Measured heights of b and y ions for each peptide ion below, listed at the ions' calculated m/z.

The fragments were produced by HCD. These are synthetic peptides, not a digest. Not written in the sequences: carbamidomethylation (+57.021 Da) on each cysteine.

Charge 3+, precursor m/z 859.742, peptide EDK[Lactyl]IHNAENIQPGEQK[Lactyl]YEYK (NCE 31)
147.113	8	y1
245.077	2	b2
310.176	15	y2
348.172	4	b5(2+)
405.193	1	b6(2+)
439.219	5	y3
440.712	1	b7(2+)
445.193	7	b3
465.732	1	y6(2+)
505.233	5	b8(2+)
530.253	1	y7(2+)
558.277	5	b4
562.254	26	b9(2+)
602.282	13	y4
607.290	54	y9(2+)
618.796	9	b10(2+)
671.320	1	y10(2+)
682.826	2	b11(2+)
695.336	10	b5
731.352	2	b12(2+)
759.863	2	b13(2+)
802.398	6	y5
809.379	5	b6
824.384	4	b14(2+)
880.416	9	b7
930.457	8	y6
988.471	2	b16(2+)
1009.458	28	b8
1010.474	12	y16(2+)
1059.499	3	y7
1116.521	12	y8
1123.501	36	b9
1134.524	1	b18(2+)
1213.573	100	y9
1236.585	19	b10
1341.632	2	y10
1364.644	9	b11
1454.716	1	y11
1518.718	1	b13
1568.759	1	y12
1647.761	1	b14

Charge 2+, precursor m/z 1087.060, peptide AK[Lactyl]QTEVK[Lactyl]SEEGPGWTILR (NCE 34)
175.119	63	y1
272.160	71	b2
288.203	23	y2
400.219	34	b3
401.287	12	y3
501.267	16	b4
502.335	17	y4
729.378	10	b6
842.488	29	y7
899.510	64	y8
1028.552	46	y9
1157.595	25	y10
1244.627	100	y11
1444.743	82	y12
1543.812	39	y13
1672.854	24	y14
1773.902	29	y15
1885.918	10	b16

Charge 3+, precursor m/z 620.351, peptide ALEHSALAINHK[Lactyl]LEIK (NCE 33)
147.113	100	y1
185.128	87	b2
226.119	4	b4(2+)
260.197	99	y2
305.153	3	b6(2+)
314.171	6	b3
361.695	3	b7(2+)
389.239	12	y3
420.253	27	y6(2+)
451.230	38	b4
477.274	13	y7(2+)
502.324	32	y4
533.816	8	y8(2+)
538.262	35	b5
569.335	13	y9(2+)
579.307	11	b11(2+)
609.299	56	b6
625.877	9	y10(2+)
661.396	14	y11(2+)
679.365	53	b12(2+)
702.440	51	y5
704.912	48	y12(2+)
722.383	60	b7
735.907	36	b13(2+)
773.441	42	y13(2+)
793.420	93	b8
800.428	46	b14(2+)
837.962	18	y14(2+)
839.499	33	y6
856.970	3	b15(2+)
906.504	21	b9
953.541	60	y7
1020.547	28	b10
1066.625	17	y8
1137.663	27	y9
1157.606	16	b11
1250.747	6	y10
1321.784	10	y11
1408.816	13	y12

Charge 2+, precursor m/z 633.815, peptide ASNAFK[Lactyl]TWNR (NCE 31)
159.076	55	b2
175.119	46	y1
273.119	54	b3
289.162	14	y2
344.156	36	b4
388.706	1	y5(2+)
462.240	8	y6(2+)
475.241	41	y3
489.738	8	b8(2+)
491.225	21	b5
497.759	3	y7(2+)
554.780	21	y8(2+)
576.289	87	y4
598.296	13	y9(2+)
776.405	94	y5
792.389	2	b7
923.473	100	y6
994.510	38	y7
1092.511	5	b9
1108.553	23	y8
1195.585	1	y9

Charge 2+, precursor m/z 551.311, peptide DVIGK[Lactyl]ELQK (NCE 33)
147.113	15	y1
215.103	37	b2
259.153	1	y4(2+)
275.171	9	y2
328.187	2	b3
359.211	1	y5(2+)
387.721	1	y6(2+)
388.255	11	y3
444.263	13	y7(2+)
517.298	12	y4
717.414	10	y5
774.436	100	y6
887.520	48	y7

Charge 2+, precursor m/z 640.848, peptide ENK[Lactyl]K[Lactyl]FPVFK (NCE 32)
147.113	36	y1
244.093	6	b2
294.181	73	y2
319.189	1	y5(2+)
322.666	1	b4(2+)
393.250	10	y3
396.200	1	b5(2+)
419.247	1	y6(2+)
444.209	17	b3
444.727	1	b6(2+)
490.302	100	y4
494.261	1	b7(2+)
519.305	10	y7(2+)
576.327	1	y8(2+)
637.371	54	y5
644.325	4	b4
791.393	4	b5
837.487	30	y6
888.446	1	b6
987.515	1	b7
1037.603	12	y7

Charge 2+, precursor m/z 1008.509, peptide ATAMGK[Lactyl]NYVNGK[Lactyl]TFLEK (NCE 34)
147.113	100	y1
173.092	17	b2
244.129	39	b3
276.155	53	y2
389.239	49	y3
536.308	61	y4
637.356	86	y5
894.493	59	y7
1107.604	83	y9
1179.546	28	b11
1270.668	81	y10
1379.662	29	b12
1384.711	97	y11
1641.848	32	y13

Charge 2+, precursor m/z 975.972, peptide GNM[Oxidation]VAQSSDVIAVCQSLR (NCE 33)
172.072	14	b2
175.119	30	y1
288.203	6	y2
319.107	100	b3
375.235	14	y3
418.175	14	b4
489.213	17	b5
503.294	8	y4
617.271	6	b6
704.303	5	b7
1005.431	4	b10
1288.620	4	b13

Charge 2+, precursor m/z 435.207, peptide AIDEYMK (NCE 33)
147.113	40	y1
185.128	19	b2
278.153	62	y2
300.155	3	b3
441.217	39	y3
570.259	20	y4
685.286	100	y5
798.370	9	y6

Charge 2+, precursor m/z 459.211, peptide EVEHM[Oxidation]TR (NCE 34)
175.119	100	y1
276.167	12	y2
358.161	22	b3
423.202	39	y3

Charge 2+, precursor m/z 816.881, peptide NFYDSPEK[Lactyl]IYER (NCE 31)
175.119	88	y1
262.119	82	b2
304.162	14	y2
425.182	43	b3
455.237	1	y6(2+)
467.225	41	y3
503.764	26	y7(2+)
540.209	7	b4
547.280	7	y8(2+)
580.309	32	y4
583.772	1	b9(2+)
627.241	5	b5
665.304	1	b10(2+)
686.325	1	y10(2+)
759.859	1	y11(2+)
780.425	16	y5
853.336	1	b7
909.468	10	y6
1006.520	100	y7
1093.552	72	y8
1208.579	67	y9
1329.600	1	b10
1371.643	64	y10

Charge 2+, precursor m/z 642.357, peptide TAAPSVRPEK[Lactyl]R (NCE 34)
173.092	67	b2
175.119	44	y1
244.129	21	b3
341.182	3	b4
375.235	100	y2
379.219	3	y5(2+)
428.214	1	b5
428.754	5	y6(2+)
504.278	3	y3
520.796	39	y8(2+)
527.282	2	b6
556.315	21	y9(2+)
591.833	12	y10(2+)
601.330	44	y4
683.383	18	b7
757.432	1	y5
780.436	2	b8
909.479	82	b9
943.532	2	y7
1040.585	12	y8
1109.595	24	b10
1111.622	2	y9